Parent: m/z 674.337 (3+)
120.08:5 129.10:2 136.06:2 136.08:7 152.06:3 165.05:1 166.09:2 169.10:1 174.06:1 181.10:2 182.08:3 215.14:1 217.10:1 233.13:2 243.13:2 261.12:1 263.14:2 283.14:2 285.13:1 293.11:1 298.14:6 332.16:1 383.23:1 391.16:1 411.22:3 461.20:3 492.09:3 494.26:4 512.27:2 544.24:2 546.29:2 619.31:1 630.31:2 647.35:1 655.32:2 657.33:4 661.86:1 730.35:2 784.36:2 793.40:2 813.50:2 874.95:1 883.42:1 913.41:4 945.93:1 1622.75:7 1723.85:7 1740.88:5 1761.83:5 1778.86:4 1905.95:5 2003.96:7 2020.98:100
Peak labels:
- y5, 655.32
- y6, 784.36
- y7, 913.41
- y11^2, 730.35
- y12, 1622.75
- y13, 1778.86
- b2, 243.13
- b9^2, 619.31
- b13, 1740.88
- y13-NH3, 1761.83
- y14-NH3^2, 945.93
- b13-NH3, 1723.85
- a2, 215.14
- precursor, 2020.98
- immonium Y, 136.08
ID: LERYIYNREEFARFD (prob. 99%)
Modified residues: none
Molecular formula: C92H133N25O27
Monoisotopic mass: 2019.9803 Da
Backbone bonds with an ion: 7 of 14
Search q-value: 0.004
Protein's organism: Homo sapiens
Measured neutral mass: 2019.989 Da
Stretches of unproven order: L1-E2, I5-R8, F11-R13, F14-D15

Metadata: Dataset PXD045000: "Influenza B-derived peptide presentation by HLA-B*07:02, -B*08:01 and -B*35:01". The analysed material came from Homo sapiens. Sample details: strain: C1R.B*35:01; material: B-lymphoblastoid cells; genotype: transfected with HLA-B*35:01; treatment: uninfected; extract: HLA class I peptides immunopurified with W6/32 antibody; fraction: pool 2. Digestion enzyme: none used. Acquisition instrument: Q Exactive.